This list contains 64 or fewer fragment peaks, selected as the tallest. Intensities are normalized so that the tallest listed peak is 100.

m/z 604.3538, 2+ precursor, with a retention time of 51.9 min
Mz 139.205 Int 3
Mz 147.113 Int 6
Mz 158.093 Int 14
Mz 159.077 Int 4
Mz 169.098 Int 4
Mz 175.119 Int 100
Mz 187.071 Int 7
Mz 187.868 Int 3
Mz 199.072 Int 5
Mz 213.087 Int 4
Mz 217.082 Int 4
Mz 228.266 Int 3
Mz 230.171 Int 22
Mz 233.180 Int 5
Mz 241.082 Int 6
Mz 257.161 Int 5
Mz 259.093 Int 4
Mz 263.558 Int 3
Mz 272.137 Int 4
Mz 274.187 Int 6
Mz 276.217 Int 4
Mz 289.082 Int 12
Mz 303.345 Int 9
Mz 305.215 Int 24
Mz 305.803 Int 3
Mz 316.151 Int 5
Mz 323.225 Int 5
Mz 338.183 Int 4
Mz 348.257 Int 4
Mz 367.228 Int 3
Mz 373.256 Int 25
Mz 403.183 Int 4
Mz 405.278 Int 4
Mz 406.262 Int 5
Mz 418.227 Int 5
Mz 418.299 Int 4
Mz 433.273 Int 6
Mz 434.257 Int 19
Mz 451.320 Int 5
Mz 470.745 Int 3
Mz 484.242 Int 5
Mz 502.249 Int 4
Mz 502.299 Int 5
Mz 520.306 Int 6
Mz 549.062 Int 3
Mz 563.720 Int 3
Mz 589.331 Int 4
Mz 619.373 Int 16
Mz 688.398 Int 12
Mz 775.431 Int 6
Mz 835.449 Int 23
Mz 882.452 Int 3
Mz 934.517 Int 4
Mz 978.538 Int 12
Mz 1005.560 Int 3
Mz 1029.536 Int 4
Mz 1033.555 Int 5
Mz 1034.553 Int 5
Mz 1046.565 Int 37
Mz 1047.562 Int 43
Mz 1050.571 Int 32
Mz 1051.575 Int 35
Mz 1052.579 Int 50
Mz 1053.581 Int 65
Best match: (tmtpro)-QSVSEVVR
Confidence: 0.99
Mods: a TMTpro tag on the N-terminus | Calculated monoisotopic mass: 1206.6893 Da | Error: +3.1 ppm | Matched intensity: 36% | Cleavages seen: 7 of 7 | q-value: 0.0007 | Protein: Dedicator of cytokinesis 9 (Dock9, F1LSM8)
Fragment assignments:
- y1, 175.119
- y2, 274.187
- y3, 373.256
- y4, 502.299
- y5, 589.331
- y6, 688.398
- y7, 775.431
- b1, 433.273
- b2, 520.306
- b3, 619.373
- b5, 835.449
- b6, 934.517
- y1-NH3, 158.093
- y2-NH3, 257.161
- a1, 405.278
- int VSE, 316.151
- int SVSE, 403.183
- intact tag, 305.215

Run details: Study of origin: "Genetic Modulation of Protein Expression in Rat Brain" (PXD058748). The sample was taken from Rattus norvegicus. Conditions of this sample: material: whole brain. Proteins were subjected to digestion with trypsin. Fragmentation by HCD; spectra measured on Orbitrap Fusion.